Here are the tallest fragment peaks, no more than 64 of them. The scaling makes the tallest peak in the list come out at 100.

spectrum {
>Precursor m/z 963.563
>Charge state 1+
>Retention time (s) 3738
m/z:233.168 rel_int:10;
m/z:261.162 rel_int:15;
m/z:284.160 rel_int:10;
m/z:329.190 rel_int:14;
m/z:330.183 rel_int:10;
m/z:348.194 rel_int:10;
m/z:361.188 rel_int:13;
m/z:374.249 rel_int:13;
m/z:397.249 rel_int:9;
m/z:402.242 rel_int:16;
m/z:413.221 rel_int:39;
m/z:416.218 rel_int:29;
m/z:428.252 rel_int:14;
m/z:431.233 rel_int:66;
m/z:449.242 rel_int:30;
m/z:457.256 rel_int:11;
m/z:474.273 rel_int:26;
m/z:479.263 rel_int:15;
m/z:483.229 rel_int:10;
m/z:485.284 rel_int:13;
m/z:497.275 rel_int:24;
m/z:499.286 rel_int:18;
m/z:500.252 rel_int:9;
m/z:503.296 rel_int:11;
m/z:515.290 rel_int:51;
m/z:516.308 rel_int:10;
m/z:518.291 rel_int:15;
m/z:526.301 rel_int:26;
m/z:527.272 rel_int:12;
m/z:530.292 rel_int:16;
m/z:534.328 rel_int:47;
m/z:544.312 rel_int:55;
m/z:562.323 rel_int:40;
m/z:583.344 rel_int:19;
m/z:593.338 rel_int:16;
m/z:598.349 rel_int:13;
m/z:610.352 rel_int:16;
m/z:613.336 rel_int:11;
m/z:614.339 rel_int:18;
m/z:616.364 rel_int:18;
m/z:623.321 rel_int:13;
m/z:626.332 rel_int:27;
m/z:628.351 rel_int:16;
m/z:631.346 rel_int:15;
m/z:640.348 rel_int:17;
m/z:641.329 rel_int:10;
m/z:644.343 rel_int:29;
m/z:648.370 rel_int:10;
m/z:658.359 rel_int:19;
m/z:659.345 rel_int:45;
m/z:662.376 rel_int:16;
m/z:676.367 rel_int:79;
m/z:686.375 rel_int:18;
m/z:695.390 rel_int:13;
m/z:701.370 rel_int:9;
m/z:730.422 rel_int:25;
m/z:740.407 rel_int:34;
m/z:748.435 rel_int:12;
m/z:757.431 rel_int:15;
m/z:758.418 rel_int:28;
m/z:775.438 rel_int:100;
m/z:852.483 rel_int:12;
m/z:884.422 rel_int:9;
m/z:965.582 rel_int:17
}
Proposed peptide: FLSTINVGL
How sure: almost certain
Monoisotopic mass: 962.5437 Da; Share of listed intensity explained: 48%; Bond coverage: 6 of 8; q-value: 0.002; Protein: Acidic leucine-rich nuclear phosphoprotein 32 family member A (ANP32A, P39687); Species: Homo sapiens
What each peak is:
775.438  b7
676.367  b6
431.233  b4-18
544.312  b5-18
534.328  a5
659.345  b6-17
562.323  b5
449.242  b4
416.218  STIN internal
758.418  b7-17
658.359  b6-18
686.375  y7-17
616.364  y6
402.242  y4
757.431  b7-18
261.162  b2
428.252  TINV internal
598.349  y6-18
648.370  a6
233.168  a2
348.194  b3

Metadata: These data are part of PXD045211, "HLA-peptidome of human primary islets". Biological source: Homo sapiens. Experimental condition: material: pancreatic islets; clinical group: non-diabetic donor; treatment: none (untreated); extract: HLA class I-bound peptides (W6/32 immunoprecipitation). Take into account that no protease digestion was applied to these peptides. The instrument was timsTOF SCP.